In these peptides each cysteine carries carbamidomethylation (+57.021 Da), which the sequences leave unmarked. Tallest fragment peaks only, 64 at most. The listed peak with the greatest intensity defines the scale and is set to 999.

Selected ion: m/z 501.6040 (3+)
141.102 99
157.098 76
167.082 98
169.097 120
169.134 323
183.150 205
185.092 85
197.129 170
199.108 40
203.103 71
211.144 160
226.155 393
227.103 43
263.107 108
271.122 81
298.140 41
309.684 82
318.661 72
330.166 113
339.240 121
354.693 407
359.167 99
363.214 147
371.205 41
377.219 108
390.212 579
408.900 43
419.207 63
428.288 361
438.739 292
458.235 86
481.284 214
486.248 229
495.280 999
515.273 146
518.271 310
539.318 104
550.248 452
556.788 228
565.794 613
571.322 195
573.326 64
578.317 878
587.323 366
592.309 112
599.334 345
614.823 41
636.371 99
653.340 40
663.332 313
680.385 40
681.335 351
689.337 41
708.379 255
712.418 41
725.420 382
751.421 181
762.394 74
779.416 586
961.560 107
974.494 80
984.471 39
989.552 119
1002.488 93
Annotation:
m/z 330.166: y3
m/z 359.167: b3
m/z 458.235: b4
m/z 571.322: b5
m/z 708.379: b6
m/z 354.693: b6^2+
m/z 779.416: b7
m/z 390.212: b7^2+
m/z 438.739: b8^2+
m/z 989.552: b9
m/z 495.280: b9^2+
m/z 587.323: b11^2+
m/z 762.394: b7-NH3
m/z 578.317: b11-H2O^2+
m/z 680.385: a6
m/z 751.421: a7
m/z 961.560: a9
Match: RSDVIHAPLPSPVD
Match confidence: 0.99
Calculated monoisotopic mass: 1501.7889 Da; Precursor mass error: +0.8 ppm; Explained intensity: 42%; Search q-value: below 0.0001; Protein's organism: Mus musculus; Stretches of unproven order: R1-D3, P10-S11, P12-D14

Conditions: No protease was added before measurement. Acquisition instrument: Q Exactive.